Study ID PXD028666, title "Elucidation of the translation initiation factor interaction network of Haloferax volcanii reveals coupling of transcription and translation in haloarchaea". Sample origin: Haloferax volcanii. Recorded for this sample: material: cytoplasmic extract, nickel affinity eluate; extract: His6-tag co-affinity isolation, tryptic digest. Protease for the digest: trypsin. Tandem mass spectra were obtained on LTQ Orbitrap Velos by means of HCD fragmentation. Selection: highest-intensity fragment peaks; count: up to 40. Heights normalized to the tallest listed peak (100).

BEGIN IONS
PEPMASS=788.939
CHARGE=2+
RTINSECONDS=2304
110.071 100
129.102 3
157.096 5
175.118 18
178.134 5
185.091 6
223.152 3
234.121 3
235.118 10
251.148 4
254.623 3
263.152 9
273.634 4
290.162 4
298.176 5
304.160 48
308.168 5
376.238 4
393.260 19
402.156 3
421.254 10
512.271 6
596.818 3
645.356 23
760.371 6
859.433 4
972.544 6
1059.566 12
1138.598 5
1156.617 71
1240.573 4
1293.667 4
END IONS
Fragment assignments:
m/z 175.118: y1
m/z 304.160: y2
m/z 645.356: y5
m/z 1059.566: y9
m/z 1156.617: y10
m/z 1293.667: y11
m/z 421.254: b4
m/z 402.156: y3-NH3
m/z 1138.598: y10-H2O
m/z 393.260: a4
m/z 157.096: int(PS-CO)
m/z 185.091: int(PS)
m/z 223.152: int(IH-CO)
m/z 235.118: int(HP)
m/z 251.148: int(IH)
m/z 298.176: int(PSL)
m/z 512.271: int(PSLVD)
m/z 110.071: H immonium
Best hit: LGIHPSLVDLLDER 99%
Modified residues: none; Chemical formula: C70H117N19O22; Matched intensity: 85%; Backbone bonds with an ion: 6 of 13; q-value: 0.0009; Termini: one end was not made by the enzyme; Order not shown by the fragments: L1-I3, S6-D9, L10-D12